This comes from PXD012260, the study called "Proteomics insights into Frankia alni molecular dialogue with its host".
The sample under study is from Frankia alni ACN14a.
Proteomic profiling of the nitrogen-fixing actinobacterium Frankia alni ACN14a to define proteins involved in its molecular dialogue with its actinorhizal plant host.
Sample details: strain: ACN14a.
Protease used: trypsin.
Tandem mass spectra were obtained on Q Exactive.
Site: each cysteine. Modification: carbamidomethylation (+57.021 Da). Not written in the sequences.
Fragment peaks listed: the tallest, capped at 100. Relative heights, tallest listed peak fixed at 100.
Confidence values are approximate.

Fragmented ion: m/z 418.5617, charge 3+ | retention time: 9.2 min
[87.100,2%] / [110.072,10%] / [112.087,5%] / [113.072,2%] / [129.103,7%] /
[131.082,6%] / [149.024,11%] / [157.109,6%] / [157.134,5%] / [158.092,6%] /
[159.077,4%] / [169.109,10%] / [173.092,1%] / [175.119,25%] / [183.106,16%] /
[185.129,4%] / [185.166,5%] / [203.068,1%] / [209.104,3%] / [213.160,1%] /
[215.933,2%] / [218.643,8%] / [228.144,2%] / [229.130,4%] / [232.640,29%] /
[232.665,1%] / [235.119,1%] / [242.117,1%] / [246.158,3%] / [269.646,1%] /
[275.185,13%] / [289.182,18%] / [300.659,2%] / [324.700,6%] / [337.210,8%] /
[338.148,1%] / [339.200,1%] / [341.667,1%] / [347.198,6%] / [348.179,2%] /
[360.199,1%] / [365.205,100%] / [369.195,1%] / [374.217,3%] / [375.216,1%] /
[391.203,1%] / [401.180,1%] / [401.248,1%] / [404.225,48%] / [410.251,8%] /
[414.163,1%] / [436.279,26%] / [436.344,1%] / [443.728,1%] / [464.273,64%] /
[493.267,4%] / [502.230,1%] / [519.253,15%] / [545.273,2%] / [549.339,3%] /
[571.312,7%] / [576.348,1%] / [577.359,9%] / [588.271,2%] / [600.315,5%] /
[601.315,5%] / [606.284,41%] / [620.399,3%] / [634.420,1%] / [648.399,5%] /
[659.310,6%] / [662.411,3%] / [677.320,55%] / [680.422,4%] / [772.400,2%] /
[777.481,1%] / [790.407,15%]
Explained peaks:
y(1)	175.119
y(2)	246.158
y(4)	404.225
y(5)	519.253
y(6)	606.284
y(7)	677.320
y(8)	790.407
b(2)	228.144
b(3)	365.205
b(3) 2+	183.106
b(4)	464.273
b(4) 2+	232.640
b(5)	577.359
b(5) 2+	289.182
b(6)	648.399
b(6) 2+	324.700
y(1)-H2O	157.109
y(1)-NH3	158.092
y(2)-NH3	229.130
y(5)-NH3	502.230
y(6)-H2O	588.271
y(7)-H2O	659.310
y(8)-H2O	772.400
b(3)-NH3	348.179
a(3)	337.210
a(4)	436.279
a(6)	620.399
internal AS-CO	131.082
internal LA-CO	157.134
internal AS	159.077
internal TA	173.092
internal LA	185.129
internal VL-CO	185.166
internal SD	203.068
internal AH	209.104
internal VL	213.160
imm H	110.072
imm R-NH3	112.087
Sequence: RAHVLASDGTAR - very high
Cleavages seen: 9 of 11
Source protein: Acetyltransferase (FRAAL4370, Q0RHL4)
Protein's organism: Frankia alni
Precursor neutral mass: 1252.663 Da
Residues the ladder does not order: R1-A2, G9-T10